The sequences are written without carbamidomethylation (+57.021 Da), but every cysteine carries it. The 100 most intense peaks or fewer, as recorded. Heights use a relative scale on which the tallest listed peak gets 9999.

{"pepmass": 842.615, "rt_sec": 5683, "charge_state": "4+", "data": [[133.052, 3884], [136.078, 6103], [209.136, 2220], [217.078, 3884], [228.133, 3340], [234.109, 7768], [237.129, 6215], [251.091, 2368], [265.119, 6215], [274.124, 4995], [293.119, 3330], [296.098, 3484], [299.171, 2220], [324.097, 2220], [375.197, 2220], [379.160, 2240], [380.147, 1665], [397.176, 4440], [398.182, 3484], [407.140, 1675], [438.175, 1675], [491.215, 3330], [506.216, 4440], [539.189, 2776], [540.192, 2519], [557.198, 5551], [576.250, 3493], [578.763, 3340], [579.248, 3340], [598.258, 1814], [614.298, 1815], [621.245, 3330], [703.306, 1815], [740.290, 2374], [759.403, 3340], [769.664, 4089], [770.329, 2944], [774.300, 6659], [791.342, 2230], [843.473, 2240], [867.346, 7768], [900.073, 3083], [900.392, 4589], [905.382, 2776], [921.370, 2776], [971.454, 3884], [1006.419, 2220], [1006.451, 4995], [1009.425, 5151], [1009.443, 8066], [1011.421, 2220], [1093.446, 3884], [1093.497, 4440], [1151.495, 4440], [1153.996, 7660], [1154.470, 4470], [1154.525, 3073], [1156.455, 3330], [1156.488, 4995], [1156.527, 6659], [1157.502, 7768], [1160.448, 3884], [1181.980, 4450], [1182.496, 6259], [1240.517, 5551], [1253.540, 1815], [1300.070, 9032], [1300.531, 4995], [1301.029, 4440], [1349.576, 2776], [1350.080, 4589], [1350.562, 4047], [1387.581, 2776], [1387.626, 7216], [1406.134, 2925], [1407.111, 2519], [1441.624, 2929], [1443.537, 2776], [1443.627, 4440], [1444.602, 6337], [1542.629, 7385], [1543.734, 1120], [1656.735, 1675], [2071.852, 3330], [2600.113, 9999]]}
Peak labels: y2 = 234.11; y3 = 397.18; y4 = 557.20; b9 = 1009.43; b10 = 1156.49; b10^2+ = 578.76; b11 = 1253.54; b21^2+ = 1154.00; b21^3+ = 769.66; b23^2+ = 1300.07; b24^2+ = 1349.58; b24^3+ = 900.07; b25^2+ = 1406.13; y2-17 = 217.08; y3-18 = 379.16; y3-17 = 380.15; y4-18 = 539.19; y10-17 = 1300.53; y11-17 = 1387.58; a2 = 209.14; internal PWGG = 398.18; imm. Y = 136.08; b24^2+ isotope = 1350.08
Top hit: VHPSHGCAYFPWGGGEHSSQQYEVLCYTN
Probability: 0.90
Calculated monoisotopic mass: 3366.4247 Da
Matched intensity: 28%
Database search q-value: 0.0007
Protein match: DM9 domain-containing protein (D915_002121, A0A4E0RKT4)
Residues: 180-208
Observed mass: 3366.431 Da
Order not shown by the fragments: V1-Y9, W12-Q21, Y22-E23, T28-N29

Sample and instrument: Species: Fasciola hepatica. Sample details: material: extracellular vesicles from excretory-secretory products; time: adult stage, 5 h culture; extract: gravity flow dialysis isolation. The digest was prepared with trypsin.